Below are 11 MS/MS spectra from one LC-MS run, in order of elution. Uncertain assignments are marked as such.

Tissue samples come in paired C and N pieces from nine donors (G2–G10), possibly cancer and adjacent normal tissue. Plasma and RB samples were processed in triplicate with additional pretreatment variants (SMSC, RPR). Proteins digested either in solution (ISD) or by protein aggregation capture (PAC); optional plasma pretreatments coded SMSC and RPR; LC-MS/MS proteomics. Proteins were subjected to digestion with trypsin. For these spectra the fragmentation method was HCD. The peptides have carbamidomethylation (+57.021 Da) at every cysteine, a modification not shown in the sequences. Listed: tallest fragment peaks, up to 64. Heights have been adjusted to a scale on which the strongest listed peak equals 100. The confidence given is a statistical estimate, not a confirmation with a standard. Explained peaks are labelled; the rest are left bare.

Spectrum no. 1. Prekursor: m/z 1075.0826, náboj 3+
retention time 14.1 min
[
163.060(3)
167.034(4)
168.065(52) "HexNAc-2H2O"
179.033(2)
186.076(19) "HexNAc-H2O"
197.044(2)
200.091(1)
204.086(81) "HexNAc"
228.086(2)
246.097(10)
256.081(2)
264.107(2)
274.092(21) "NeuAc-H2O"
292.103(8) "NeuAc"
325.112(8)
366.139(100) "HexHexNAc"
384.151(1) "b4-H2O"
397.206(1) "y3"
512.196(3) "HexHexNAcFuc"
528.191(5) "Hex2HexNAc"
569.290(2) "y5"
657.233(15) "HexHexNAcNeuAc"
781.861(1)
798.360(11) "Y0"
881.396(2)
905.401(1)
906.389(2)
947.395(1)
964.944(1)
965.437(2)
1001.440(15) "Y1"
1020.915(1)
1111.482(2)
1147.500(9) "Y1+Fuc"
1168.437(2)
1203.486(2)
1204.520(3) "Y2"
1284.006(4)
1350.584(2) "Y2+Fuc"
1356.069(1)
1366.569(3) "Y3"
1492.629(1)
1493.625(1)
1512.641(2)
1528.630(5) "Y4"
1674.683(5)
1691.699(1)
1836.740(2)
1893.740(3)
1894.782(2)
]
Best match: N[+2424.8671]DTASYK
Conf.: probable
Formula: C126H203N15O81
Precursor error: +1.0 ppm

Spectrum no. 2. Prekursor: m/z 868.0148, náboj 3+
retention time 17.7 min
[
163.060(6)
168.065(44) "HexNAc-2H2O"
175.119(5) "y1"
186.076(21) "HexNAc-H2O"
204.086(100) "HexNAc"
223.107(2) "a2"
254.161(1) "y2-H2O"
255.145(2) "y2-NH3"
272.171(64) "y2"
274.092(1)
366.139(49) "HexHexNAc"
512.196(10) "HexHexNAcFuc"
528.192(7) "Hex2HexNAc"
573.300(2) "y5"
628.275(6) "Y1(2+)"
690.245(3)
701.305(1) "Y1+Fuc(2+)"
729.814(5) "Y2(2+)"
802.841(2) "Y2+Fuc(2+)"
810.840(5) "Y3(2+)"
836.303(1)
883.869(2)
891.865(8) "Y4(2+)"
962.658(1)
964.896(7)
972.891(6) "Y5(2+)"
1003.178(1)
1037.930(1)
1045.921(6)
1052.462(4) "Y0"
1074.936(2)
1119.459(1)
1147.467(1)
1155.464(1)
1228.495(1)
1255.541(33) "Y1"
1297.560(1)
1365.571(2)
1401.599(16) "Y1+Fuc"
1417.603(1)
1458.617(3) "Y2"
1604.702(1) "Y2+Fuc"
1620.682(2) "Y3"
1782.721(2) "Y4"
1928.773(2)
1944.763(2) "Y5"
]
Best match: SYNDSVDPR with an N-glycan of about 1550 Da, composition not settled
Conf.: probable

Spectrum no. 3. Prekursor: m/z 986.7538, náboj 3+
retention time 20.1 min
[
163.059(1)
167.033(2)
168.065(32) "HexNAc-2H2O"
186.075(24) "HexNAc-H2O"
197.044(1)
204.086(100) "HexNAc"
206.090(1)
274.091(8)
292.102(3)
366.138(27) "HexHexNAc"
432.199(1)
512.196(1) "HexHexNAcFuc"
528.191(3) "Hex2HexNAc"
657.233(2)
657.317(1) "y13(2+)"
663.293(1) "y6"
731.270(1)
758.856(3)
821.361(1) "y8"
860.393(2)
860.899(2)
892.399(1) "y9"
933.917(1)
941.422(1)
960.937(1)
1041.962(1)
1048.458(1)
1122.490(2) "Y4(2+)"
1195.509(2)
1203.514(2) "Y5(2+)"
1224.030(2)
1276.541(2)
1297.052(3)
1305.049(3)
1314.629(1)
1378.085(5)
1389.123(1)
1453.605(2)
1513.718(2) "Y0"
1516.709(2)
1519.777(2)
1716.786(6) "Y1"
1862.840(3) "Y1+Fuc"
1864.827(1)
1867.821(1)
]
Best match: AEPPLNASASDQGEK carrying about 1445 Da of N-glycan of unsettled composition
Conf.: probable

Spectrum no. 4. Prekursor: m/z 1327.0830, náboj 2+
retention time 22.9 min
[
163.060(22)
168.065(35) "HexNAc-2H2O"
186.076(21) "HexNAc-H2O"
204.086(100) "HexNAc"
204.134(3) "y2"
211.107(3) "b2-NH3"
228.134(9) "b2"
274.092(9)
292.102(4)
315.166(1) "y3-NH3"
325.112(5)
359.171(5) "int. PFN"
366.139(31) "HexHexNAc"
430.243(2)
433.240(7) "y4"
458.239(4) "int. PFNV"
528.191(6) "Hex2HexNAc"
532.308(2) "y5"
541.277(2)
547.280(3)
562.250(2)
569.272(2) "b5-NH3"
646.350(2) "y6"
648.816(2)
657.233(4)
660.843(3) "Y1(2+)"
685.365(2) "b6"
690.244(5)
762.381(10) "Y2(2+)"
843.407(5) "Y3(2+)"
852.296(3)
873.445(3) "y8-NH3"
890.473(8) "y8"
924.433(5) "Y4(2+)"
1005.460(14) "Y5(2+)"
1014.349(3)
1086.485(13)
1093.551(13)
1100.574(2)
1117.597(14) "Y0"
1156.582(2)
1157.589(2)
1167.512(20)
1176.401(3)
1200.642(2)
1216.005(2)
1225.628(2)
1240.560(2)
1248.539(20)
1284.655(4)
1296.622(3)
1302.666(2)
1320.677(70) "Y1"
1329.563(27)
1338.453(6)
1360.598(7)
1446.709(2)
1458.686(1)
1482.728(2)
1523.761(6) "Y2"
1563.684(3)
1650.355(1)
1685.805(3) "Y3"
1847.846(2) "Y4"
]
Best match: VQPFNVTQGK plus an N-glycan near 1534 Da; its composition is open, taking the precursor as the M+2 isotope peak
Conf.: probable

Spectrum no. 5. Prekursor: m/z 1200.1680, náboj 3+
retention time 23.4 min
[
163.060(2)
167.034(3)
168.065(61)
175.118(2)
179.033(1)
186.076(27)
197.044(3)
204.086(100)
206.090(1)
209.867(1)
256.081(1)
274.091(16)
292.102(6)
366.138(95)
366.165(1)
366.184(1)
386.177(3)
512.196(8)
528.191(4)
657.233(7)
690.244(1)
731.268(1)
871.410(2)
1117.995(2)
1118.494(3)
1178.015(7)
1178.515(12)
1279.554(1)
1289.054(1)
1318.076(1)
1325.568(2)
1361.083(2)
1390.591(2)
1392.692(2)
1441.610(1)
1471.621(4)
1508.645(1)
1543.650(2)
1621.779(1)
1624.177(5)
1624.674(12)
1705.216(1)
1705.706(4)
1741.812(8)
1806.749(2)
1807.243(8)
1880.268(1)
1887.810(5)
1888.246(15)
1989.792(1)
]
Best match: unassigned

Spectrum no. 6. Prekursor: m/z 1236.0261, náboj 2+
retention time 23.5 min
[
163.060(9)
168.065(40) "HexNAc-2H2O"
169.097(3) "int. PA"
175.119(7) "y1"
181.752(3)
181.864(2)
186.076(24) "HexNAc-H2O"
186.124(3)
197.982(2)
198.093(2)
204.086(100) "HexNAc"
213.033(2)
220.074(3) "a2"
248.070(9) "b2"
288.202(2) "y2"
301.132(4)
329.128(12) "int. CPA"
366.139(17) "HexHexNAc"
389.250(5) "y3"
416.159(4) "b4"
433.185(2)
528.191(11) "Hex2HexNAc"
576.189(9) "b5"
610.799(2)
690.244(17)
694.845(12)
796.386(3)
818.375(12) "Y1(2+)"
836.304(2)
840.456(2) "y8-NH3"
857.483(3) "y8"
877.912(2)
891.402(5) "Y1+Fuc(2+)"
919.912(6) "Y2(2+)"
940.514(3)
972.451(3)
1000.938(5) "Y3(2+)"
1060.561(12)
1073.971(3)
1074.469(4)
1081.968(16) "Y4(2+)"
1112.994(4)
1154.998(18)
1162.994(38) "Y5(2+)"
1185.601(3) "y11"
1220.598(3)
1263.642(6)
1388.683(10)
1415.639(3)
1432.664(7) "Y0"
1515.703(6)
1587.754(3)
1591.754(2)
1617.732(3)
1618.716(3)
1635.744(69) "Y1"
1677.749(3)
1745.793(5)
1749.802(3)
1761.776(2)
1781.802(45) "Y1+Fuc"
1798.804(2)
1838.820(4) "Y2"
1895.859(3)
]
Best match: SCPACPGSN[+1038.3751]ITIR
Conf.: probable
Formula: C97H163N21O49S2
Precursor error: +1.1 ppm

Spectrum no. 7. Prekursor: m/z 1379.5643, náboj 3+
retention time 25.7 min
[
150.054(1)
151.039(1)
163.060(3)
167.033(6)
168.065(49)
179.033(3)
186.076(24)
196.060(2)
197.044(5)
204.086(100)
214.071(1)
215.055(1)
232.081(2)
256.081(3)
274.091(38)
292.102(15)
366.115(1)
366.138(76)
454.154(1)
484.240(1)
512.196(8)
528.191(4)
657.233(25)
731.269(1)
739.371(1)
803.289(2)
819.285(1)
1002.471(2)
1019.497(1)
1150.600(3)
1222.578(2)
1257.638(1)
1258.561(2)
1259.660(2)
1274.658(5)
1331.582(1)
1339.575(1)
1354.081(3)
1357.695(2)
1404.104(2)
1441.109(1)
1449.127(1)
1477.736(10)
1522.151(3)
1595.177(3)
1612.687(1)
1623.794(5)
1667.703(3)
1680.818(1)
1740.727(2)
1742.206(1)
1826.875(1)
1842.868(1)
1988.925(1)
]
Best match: unknown

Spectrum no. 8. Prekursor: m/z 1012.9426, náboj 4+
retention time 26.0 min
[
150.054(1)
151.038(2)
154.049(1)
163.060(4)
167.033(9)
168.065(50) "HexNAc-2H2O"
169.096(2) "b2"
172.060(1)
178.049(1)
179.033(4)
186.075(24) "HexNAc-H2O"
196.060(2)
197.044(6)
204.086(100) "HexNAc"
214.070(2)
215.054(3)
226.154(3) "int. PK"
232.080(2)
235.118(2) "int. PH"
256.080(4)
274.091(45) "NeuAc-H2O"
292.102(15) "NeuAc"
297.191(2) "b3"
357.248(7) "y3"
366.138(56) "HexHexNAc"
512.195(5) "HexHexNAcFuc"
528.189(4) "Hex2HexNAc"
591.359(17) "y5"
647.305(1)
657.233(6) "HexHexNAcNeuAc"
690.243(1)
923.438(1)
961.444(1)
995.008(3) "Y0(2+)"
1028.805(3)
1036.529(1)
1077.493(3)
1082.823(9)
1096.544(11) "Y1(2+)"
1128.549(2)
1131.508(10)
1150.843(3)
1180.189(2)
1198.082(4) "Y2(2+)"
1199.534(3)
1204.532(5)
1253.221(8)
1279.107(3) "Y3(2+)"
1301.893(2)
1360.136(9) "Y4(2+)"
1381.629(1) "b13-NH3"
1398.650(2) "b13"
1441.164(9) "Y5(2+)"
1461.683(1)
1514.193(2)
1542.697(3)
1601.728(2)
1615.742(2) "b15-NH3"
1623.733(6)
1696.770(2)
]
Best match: APKPVEMVEN[+2059.7349]STDPHPIK
Conf.: probable
Formula: C166H270N28O85S
Precursor error: +0.7 ppm

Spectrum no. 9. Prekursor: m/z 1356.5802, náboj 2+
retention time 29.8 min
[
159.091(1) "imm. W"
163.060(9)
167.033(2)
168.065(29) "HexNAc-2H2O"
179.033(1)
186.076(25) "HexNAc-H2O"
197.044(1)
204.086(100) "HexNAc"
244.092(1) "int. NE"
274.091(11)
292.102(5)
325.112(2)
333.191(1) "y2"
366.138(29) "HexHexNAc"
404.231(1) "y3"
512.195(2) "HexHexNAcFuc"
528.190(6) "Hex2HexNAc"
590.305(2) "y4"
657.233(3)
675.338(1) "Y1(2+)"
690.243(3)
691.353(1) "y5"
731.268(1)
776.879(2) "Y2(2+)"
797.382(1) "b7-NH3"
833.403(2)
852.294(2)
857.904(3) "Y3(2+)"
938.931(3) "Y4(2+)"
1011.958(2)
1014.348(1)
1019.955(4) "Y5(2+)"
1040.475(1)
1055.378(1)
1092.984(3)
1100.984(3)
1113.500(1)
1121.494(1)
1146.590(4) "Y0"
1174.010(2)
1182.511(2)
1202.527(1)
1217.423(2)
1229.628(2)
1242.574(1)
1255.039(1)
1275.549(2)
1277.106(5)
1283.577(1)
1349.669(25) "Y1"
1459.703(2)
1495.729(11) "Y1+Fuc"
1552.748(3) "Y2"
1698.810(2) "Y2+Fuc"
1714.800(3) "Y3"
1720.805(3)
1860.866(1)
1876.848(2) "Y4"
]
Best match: VINETWAWK carrying about 1566 Da of N-glycan of unsettled composition
Conf.: probable

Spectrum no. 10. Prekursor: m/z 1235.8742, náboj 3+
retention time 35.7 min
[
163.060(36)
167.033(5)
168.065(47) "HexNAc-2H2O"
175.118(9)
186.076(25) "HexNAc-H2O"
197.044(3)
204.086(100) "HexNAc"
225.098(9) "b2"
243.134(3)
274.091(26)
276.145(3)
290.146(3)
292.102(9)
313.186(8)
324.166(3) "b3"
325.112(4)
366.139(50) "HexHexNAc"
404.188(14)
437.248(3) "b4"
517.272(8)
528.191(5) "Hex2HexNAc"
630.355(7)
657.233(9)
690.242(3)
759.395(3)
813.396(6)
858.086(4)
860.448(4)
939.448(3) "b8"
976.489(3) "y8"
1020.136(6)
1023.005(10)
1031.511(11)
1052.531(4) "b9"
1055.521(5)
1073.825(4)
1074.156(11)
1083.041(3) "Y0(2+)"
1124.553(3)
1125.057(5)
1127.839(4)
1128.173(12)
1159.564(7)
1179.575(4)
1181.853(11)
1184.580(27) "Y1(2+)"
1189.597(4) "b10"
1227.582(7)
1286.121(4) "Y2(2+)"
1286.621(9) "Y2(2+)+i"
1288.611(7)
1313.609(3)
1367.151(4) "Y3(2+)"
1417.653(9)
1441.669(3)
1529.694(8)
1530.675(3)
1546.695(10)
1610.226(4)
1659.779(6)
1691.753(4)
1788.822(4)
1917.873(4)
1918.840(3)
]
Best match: HSVLWNAMIHPLCNMTLK, glycosylated (about 1541 Da of glycan, composition uncertain)
Conf.: probable

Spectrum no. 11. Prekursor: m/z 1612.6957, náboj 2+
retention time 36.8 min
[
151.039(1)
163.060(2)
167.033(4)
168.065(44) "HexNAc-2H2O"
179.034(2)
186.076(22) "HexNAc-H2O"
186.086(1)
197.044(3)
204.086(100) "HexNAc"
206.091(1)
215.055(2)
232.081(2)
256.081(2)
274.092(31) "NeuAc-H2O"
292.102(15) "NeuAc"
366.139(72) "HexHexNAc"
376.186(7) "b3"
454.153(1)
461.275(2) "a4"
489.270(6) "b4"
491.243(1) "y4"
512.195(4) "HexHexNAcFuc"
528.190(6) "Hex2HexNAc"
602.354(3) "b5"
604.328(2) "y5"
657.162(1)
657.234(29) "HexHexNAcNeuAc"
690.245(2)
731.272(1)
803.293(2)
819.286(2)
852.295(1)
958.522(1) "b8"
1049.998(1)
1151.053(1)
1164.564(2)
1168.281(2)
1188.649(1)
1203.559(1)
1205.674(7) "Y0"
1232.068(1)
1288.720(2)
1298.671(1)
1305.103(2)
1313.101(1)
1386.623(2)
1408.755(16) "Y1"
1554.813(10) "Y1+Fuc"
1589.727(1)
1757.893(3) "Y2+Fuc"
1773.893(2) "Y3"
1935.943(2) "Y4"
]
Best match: LDFIILN[+2018.7084]ETK
Conf.: probable
Formula: C133H218N16O74
Precursor error: -0.6 ppm